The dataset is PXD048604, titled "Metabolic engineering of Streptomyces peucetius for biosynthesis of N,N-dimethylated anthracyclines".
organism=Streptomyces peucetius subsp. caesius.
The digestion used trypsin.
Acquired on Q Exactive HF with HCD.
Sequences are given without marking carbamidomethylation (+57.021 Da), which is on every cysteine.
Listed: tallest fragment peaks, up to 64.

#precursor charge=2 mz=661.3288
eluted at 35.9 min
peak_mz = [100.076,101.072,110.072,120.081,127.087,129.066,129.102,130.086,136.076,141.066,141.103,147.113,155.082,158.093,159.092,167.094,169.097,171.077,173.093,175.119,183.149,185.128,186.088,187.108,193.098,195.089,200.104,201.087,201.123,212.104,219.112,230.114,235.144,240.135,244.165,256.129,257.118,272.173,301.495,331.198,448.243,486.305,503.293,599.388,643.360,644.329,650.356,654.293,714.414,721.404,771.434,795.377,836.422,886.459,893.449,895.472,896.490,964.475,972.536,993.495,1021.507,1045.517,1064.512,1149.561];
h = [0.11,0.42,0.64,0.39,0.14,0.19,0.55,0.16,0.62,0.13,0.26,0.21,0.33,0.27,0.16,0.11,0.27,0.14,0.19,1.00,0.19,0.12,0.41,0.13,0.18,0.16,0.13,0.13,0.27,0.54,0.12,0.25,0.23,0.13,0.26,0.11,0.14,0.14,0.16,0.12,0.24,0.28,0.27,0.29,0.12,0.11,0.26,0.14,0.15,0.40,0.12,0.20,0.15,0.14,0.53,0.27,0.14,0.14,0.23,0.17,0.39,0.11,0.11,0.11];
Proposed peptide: ATGAGAGDAFGSALR
Estimated confidence: near certain
Modifications: none; Calculated monoisotopic mass: 1320.6422 Da; Mass error: +0.6 ppm; Share of listed intensity explained: 39%; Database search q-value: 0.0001; Neutral mass: 1320.643 Da; Order taken from the database: A1-T2, G11-L14
Peak identities: immonium F = 120.081 | b2-H2O = 155.082 | y1-NH3 = 158.093 | b2 = 173.093 | y1 = 175.119 | int GAG = 186.088 | int AGA = 200.104 | b3-H2O = 212.104 | b3 = 230.114 | y5 = 503.293 | y6 = 650.356 | b9-H2O = 654.293 | y7 = 721.404 | y8 = 836.422 | y9 = 893.449 | y10 = 964.475 | y11 = 1021.507 | y13 = 1149.561